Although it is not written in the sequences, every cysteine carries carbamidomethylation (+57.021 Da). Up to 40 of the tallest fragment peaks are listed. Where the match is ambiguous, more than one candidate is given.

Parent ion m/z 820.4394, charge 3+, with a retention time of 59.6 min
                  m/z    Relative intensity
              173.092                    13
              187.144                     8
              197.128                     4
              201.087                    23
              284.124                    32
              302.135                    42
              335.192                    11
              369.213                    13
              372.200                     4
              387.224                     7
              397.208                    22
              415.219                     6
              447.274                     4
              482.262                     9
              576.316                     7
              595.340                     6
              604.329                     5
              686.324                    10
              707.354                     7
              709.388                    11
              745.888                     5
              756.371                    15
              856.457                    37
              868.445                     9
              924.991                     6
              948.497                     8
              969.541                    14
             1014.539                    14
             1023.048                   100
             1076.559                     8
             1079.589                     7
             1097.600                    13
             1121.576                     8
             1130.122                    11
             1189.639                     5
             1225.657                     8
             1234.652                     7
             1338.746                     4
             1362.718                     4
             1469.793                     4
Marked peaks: 335.192 [y3+], 482.262 [y4+], 595.340 [y5+], 709.388 [y6+], 856.457 [y7+], 969.541 [y8+], 1097.600 [y9+], 1225.657 [y10+], 1338.746 [y11+], 1469.793 [y12+], 868.445 [y14++], 924.991 [y15++], 1023.048 [y17++], 1079.589 [y18++], 1130.122 [y19++], 201.087 [b2+], 302.135 [b3+], 415.219 [b4+], 1121.576 [b10+], 1234.652 [b11+], 1362.718 [b12+], 745.888 [b13++], 604.329 [y10-H2O++], 1014.539 [y17-NH3++], 284.124 [b3-H2O+], 397.208 [b4-H2O+], 173.092 [a2+], 387.224 [a4+], 197.128 [int(PV)], 447.274 [int(PVLH)], 576.316 [int(PVLHE)], 707.354 [int(PVLHEM)]
Possible sequences:
* AETIPVLHEMIQQIFNLFSTK - secure, 99%
Modifications: none
Molecular formula: C113H179N27O32S
Theoretical neutral mass: 2458.2930 Da
Error: +1.4 ppm
Explained intensity: 87%
Order taken from the database: A1-E2, P5-V6, H8-E9, S19-K21

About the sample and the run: Recorded for this sample: run type: standard. Fragmentation method: HCD. Material: synthetic peptides.